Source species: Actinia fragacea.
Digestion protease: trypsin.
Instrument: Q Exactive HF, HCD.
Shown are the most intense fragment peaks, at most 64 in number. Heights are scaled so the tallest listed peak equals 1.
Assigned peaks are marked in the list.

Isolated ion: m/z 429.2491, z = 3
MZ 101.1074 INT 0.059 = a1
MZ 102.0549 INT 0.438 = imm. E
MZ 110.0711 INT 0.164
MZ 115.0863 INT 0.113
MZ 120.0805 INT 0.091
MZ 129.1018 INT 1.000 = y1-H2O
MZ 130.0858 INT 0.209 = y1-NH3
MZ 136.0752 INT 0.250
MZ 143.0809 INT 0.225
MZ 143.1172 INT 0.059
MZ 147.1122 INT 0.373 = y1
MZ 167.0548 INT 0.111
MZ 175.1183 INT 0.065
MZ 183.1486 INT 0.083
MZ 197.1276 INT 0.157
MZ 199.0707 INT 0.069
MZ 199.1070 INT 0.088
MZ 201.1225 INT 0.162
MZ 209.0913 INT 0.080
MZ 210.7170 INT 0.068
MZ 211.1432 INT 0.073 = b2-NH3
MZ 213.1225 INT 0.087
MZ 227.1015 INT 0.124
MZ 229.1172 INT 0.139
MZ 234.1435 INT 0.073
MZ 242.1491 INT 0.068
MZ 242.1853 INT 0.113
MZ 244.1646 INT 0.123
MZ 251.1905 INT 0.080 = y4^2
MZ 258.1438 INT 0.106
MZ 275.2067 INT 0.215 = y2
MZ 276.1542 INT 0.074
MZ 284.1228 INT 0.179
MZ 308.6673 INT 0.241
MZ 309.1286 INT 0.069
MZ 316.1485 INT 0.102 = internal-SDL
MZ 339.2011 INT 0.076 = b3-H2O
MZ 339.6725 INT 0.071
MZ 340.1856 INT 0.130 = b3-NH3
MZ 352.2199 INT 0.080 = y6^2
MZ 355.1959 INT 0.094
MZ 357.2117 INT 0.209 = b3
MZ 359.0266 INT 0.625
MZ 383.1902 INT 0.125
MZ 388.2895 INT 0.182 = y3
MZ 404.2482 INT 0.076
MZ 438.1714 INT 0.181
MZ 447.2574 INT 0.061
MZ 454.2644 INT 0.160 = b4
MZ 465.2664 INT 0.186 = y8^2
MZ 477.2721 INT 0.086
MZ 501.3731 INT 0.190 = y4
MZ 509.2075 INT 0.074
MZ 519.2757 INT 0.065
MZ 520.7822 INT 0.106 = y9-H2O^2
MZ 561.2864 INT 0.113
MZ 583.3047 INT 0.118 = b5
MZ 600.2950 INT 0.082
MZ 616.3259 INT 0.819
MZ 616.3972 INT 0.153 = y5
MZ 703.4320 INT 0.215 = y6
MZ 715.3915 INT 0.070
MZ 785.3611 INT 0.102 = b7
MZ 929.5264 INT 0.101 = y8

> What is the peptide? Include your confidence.
- KVEPESDLLKK (prob. 99%)
Probable second peptide in the scan: HGNEATLDAVEK, charge 3, m/z 428.54; its peaks: 276.1542 is y2, 309.1286 is b3, 438.1714 is b4, 509.2075 is b5, 561.2864 is y5